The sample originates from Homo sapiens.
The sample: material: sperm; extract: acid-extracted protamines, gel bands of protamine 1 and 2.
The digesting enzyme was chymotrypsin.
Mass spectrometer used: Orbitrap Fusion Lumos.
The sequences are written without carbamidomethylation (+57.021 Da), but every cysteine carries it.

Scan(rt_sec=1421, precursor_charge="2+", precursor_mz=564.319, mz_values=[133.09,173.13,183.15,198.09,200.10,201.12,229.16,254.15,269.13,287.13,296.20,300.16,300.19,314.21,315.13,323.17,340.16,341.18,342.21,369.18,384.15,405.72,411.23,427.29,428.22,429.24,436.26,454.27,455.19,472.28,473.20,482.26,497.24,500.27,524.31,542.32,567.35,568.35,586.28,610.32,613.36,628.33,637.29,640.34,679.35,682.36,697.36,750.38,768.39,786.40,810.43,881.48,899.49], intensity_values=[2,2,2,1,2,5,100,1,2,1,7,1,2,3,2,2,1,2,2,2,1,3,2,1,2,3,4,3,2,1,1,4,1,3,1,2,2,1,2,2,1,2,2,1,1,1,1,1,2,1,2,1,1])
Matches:
- ISLLDAQSAPL (confidence 99%)
PTMs: none; Monoisotopic mass: 1126.6234 Da; Bonds covered: 7 of 10; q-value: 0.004; Species: Bos taurus; Order not shown by the fragments: I1-S2, Q7-S8, P10-L11
Fragment matches: 173.13 = a2, 200.10 = internal AQ, 201.12 = b2, 229.16 = y2, 269.13 = internal AQS-H2O, 287.13 = internal AQS, 296.20 = b3-H2O, 300.16 = internal LDA, 300.19 = y3, 314.21 = b3, 315.13 = internal DAQ, 342.21 = internal LLD, 427.29 = b4, 428.22 = internal LDAQ, 429.24 = internal SLLD, 524.31 = b5-H2O, 542.32 = b5, 613.36 = b6, 810.43 = b8-H2O, 881.48 = b9-H2O, 899.49 = b9